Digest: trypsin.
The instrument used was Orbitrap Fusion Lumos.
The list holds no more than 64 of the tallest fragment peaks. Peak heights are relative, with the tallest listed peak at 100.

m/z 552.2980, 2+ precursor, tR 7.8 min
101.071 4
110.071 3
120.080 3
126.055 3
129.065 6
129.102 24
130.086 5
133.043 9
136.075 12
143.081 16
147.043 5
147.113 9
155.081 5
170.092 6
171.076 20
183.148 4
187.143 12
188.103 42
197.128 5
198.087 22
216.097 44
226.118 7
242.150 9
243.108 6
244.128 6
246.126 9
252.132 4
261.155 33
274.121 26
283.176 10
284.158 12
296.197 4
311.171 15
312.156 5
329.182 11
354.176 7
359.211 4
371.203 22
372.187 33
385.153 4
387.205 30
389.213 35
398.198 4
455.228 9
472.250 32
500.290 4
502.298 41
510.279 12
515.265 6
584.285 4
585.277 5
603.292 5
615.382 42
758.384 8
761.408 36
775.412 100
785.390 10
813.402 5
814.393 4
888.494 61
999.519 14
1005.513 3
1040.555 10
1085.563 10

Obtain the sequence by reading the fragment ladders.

The precursor m/z of 552.2980 at charge 2+ translates to a neutral mass of 1102.581 Da.

y ladder, read from the C-terminal end, beginning with water plus a proton (19.018):
y1 147.113: +128.095 = K
y2 261.155: +114.042 = N
y3 389.213: +128.058 = Q
y4 502.298: +113.085 = L/I
y5 615.382: +113.084 = L/I
y6 775.412: +160.030 = C(+57.02)
y7 888.494: +113.082 = L/I
From the last y ion to the intact peptide (MH+): 215.09 = a gap that could be N + T, or Q + S

b series read N-terminus first; origin at a proton (1.007):
b2 216.097: +215.090 = a gap that could be N + T, or Q + S
b3 329.182: +113.085 = L/I

The steps fix <215.090>LC[Carbamidomethyl]LLQNK, where a mass stands for residues that they leave open. Read L as L or I.

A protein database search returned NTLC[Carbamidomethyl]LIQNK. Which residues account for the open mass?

215.090 Da is NT, whose residues add up to 215.091.
Whole peptide: calculated 1102.580 Da, measured 1102.581.

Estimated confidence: secure, 99%
Interpreted peaks:
m/z 101.071: Q immonium
m/z 129.102: y(1)-H2O
m/z 130.086: y(1)-NH3
m/z 133.043: C(cam) immonium
m/z 147.113: y(1)
m/z 188.103: a(2)
m/z 198.087: b(2)-H2O
m/z 216.097: b(2)
m/z 242.150: IQ internal
m/z 243.108: QN internal
m/z 244.128: y(2)-NH3
m/z 246.126: LC[Carbamidomethyl]-CO internal
m/z 261.155: y(2)
m/z 274.121: LC[Carbamidomethyl] internal
m/z 311.171: b(3)-H2O
m/z 312.156: b(3)-NH3
m/z 329.182: b(3)
m/z 371.203: y(3)-H2O
m/z 372.187: y(3)-NH3
m/z 387.205: LC[Carbamidomethyl]L internal
m/z 389.213: y(3)
m/z 500.290: LC[Carbamidomethyl]LI internal
m/z 502.298: y(4)
m/z 515.265: C[Carbamidomethyl]LIQ internal
m/z 584.285: b(5)-H2O
m/z 615.382: y(5)
m/z 758.384: y(6)-NH3
m/z 775.412: y(6)
m/z 888.494: y(7)